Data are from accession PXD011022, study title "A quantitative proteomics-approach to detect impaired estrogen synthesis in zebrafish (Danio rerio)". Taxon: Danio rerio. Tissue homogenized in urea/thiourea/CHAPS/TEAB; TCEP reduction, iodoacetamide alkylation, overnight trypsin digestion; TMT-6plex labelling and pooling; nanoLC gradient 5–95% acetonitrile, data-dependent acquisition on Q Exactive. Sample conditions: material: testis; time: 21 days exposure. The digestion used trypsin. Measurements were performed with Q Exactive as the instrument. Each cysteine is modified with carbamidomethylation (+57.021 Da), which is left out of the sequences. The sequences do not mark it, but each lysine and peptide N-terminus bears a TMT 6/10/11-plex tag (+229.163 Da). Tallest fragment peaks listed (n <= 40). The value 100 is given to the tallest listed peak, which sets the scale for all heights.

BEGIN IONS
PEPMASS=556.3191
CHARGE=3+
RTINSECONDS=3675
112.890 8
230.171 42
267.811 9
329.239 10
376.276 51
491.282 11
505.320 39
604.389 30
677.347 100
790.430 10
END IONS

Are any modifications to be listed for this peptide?
No, nothing to report.

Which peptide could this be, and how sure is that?
1) NFADLSSVVEK | 90%

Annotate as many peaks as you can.
y1+ 376.276, y2+ 505.320, y3+ 604.389, b2+ 491.282, b4+ 677.347, b5+ 790.430, intact tag 230.171

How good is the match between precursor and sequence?
Error in ppm: +0.7 (calculated m/z 556.3187).

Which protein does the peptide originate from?
Uncharacterized protein col6a3 isoform X1 (col6a3, A0AC58GGD6), residues 601 to 611.

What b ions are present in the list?
b2, b4 and b5.

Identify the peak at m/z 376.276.
mz=376.276; ion=y1+; description=the last residue (K), charge 1+